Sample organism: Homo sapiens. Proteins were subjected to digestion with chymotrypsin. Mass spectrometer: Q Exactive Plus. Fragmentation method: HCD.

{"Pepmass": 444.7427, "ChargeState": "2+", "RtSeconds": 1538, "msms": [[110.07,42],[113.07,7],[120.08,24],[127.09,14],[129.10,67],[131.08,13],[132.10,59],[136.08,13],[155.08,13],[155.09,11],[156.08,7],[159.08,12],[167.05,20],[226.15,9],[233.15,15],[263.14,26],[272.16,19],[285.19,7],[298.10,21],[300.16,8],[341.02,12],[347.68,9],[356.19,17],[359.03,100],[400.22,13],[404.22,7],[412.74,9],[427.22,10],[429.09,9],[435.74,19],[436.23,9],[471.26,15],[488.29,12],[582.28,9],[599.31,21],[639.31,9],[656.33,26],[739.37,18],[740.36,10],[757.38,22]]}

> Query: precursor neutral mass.
887.471 Da, where the mass equals 2 times (m/z − 1.00728).

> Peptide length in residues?
Residue count: 9.

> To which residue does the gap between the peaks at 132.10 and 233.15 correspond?
The gap equals 101.05 and corresponds to threonine (T), which has a residue mass of 101.05.

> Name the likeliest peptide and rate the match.
1. KGVDAQGTL: secure, 99%

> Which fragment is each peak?
y1 at 132.10; b7 at 656.33; b8 at 757.38; b6 at 599.31; parent-H2O++ at 435.74; y3-H2O at 272.16; b8-H2O at 739.37; b5 at 471.26; y2 at 233.15; b4 at 400.22; b8-NH3 at 740.36; b7-NH3 at 639.31; b6-NH3 at 582.28; b6++ at 300.16; b3 at 285.19

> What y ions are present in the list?
y1 and y2.

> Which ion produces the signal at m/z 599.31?
m/z 599.31 is b6: the first 6 residues (KGVDAQ), charge 1+.

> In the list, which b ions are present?
b3, b4, b5, b6, b7 and b8.

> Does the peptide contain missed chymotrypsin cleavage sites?
There are none.